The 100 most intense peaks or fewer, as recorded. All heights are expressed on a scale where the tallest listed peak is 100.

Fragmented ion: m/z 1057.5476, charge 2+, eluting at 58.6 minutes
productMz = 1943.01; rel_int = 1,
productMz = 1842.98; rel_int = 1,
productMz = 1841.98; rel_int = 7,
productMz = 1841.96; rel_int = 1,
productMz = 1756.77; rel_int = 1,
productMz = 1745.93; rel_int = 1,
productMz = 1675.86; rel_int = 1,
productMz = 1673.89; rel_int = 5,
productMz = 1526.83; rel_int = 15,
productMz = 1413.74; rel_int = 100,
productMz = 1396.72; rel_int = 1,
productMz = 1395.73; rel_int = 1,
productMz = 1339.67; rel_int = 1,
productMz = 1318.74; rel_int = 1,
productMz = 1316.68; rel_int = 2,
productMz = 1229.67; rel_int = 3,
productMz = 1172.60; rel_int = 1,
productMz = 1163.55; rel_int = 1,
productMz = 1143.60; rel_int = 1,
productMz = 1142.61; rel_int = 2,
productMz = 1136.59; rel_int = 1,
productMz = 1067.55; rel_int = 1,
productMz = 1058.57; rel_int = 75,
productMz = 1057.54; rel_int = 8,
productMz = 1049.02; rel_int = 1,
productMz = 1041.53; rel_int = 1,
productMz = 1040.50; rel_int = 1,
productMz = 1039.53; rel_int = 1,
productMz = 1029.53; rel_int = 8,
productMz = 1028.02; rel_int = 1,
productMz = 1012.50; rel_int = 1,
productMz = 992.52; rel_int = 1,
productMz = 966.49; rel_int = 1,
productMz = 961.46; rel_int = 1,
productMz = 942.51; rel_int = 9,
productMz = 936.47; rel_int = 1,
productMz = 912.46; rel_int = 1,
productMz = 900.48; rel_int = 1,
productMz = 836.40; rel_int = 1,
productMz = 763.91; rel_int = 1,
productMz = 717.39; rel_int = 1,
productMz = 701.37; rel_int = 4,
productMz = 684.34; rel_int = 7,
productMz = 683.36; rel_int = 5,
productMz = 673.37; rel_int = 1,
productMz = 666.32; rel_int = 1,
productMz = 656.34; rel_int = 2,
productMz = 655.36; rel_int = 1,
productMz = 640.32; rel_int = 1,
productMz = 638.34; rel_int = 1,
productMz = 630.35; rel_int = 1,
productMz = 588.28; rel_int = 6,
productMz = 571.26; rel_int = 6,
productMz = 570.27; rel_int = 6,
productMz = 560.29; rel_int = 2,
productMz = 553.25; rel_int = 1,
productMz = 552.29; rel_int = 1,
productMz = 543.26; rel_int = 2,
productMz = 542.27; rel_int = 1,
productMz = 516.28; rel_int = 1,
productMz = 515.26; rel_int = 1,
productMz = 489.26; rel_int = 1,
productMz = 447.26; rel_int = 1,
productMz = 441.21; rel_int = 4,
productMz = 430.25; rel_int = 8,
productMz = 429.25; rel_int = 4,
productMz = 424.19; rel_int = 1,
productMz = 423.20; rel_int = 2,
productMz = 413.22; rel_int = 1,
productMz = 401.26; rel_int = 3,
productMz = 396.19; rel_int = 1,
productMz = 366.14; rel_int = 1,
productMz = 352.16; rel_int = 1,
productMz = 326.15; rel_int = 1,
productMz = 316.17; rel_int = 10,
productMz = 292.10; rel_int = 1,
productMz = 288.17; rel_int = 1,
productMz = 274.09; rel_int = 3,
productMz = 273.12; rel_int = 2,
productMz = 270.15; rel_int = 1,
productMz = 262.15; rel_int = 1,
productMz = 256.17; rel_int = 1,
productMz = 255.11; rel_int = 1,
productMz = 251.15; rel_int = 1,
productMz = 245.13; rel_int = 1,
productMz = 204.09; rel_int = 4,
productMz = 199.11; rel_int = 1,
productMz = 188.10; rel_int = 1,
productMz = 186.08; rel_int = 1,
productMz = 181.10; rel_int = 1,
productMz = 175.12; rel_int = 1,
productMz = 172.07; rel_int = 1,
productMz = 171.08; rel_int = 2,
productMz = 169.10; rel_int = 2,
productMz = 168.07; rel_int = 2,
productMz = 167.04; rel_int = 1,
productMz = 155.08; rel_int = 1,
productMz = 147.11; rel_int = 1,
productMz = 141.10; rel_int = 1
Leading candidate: (cam)-GGTPAFLPSSLSPQSSLPASR
ID confidence: speculative, 30%
Other candidates: something else [fair, 70%]
Precursor neutral mass: 2113.081 Da
Fragment annotation:
ion	m/z
PA-28 internal	141.10
PA internal	169.10
b2	172.07
y1	175.12
TP-18 internal	181.10
TP internal	199.11
a3	245.13
b3-18	255.11
y2	262.15
TPA internal	270.15
b3	273.12
y3-17	316.17
b4-18	352.16
y4-17	413.22
b5-18	423.20
PAFL internal	429.25
y4	430.25
b5	441.21
a6	560.29
b6-18	570.27
b6	588.28
y6	630.35
a7	673.37
b7-18	683.36
b7	701.37
y7	717.39
y15^2+	763.91
y9	942.51
y10-17	1012.50
y10	1029.53
b11-18	1067.55
y11	1142.61
b12	1172.60
y12	1229.67
y13	1316.68
y14-18	1395.73
y14	1413.74
y15	1526.83
y16	1673.89
y18	1841.98
y18 isotope	1842.98
y19	1943.01

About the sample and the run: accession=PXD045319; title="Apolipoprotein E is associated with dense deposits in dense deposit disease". Source organism: Homo sapiens. The study compares the glomerular proteome of two forms of C3 glomerulopathy, dense deposit disease and C3 glomerulonephritis, to explain why deposits appear dense only in dense deposit disease. Glomeruli were laser-microdissected from kidney biopsies of patient cases and controls and analysed by label-free LC-MS/MS. Recorded for this sample: material: laser-microdissected glomeruli (FFPE kidney biopsy); clinical group: C3 glomerulonephritis. For digestion, trypsin was used.